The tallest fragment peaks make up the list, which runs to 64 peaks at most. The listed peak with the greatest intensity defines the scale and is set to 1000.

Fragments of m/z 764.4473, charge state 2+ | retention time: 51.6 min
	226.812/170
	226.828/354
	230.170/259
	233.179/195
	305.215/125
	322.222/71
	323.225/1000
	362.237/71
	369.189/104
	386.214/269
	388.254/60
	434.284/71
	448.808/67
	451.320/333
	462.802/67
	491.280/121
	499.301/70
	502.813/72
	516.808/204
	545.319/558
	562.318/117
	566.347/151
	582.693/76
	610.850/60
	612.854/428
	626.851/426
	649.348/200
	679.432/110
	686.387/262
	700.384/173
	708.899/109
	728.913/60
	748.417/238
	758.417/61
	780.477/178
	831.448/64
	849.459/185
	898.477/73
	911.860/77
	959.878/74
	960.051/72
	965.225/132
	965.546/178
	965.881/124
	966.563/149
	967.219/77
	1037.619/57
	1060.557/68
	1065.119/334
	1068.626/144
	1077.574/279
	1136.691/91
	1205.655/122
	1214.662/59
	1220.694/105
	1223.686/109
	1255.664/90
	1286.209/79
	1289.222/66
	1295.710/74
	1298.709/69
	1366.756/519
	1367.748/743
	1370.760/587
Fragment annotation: 305.22 = intact tag; 362.24 = b1; 451.32 = y1; 491.28 = b2; 562.32 = b3; 566.35 = y2; 649.35 = b4; 679.43 = y3; 748.42 = b5; 780.48 = y4; 831.45 = b6-H2O; 849.46 = b6; 1037.62 = y7; 1077.57 = b8
Peptide call: [+304.2071]-GEASVTIDK[+304.2071] (0.99)
Modifications: a TMTpro tag on the N-terminus and a TMTpro tag on K9; Monoisotopic mass: 1526.8801 Da; Share of listed intensity explained: 19%; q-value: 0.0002; Neutral mass: 1526.880 Da

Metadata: Proteins were proteolysed with trypsin. MS instrument: Orbitrap Fusion Lumos.